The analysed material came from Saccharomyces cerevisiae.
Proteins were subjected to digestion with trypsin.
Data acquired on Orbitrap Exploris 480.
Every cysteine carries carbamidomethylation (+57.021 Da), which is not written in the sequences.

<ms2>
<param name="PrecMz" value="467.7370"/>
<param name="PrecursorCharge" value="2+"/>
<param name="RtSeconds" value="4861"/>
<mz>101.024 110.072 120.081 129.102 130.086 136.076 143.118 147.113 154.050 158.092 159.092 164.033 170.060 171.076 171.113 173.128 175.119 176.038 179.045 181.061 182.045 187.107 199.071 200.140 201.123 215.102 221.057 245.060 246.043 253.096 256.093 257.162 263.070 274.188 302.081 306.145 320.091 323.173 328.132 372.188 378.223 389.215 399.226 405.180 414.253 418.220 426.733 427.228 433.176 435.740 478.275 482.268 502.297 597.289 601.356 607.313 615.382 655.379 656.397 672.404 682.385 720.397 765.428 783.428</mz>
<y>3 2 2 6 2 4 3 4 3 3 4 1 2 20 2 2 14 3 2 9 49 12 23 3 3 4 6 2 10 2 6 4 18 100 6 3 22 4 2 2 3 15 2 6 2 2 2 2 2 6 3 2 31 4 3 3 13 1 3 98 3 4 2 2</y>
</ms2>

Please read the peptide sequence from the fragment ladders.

In neutral form, the 2+ precursor at m/z 467.7370 has a mass of 933.459 Da.

y ions in order from the C-terminus, measured from water plus a proton (19.018):
y1 175.119: +156.101 = R
y2 274.188: +99.069 = V
y3 389.215: +115.027 = D
y4 502.297: +113.082 = L/I
y5 615.382: +113.085 = L/I
y6 672.404: +57.022 = G
Whole peptide (MH+) minus the last y ion: 262.06 = a gap that could be D + M(+15.99), or M + M

Starting from a proton (1.007), the b series reads from the N-terminus:
b2 263.070: +262.063 = a gap that could be D + M(+15.99), or M + M
b3 320.091: +57.021 = G
b4 433.176: +113.085 = L/I

Putting the steps together: (262.063 Da)GLLDVR. This is not a full sequence. I and L are not distinguished.

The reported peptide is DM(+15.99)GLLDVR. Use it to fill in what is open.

Gap 262.063 -> DM(+15.99) (262.062)
Calculated mass 933.459 Da; observed 933.459 Da.

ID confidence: almost certain
Identified fragments: 143.118 internal GL-CO, 158.092 y1-NH3, 171.113 internal GL, 175.119 y1, 187.107 internal DV-CO, 199.071 b2-CH4SO, 215.102 internal DV, 245.060 b2-H2O, 256.093 b3-CH4SO, 257.162 y2-NH3, 263.070 b2, 274.188 y2, 302.081 b3-H2O, 320.091 b3, 372.188 y3-NH3, 389.215 y3, 399.226 internal GLLD, 405.180 a4, 433.176 b4, 435.740 p-CH4SO++, 502.297 y4, 597.289 b6-CH4SO, 615.382 y5, 655.379 y6-NH3, 672.404 y6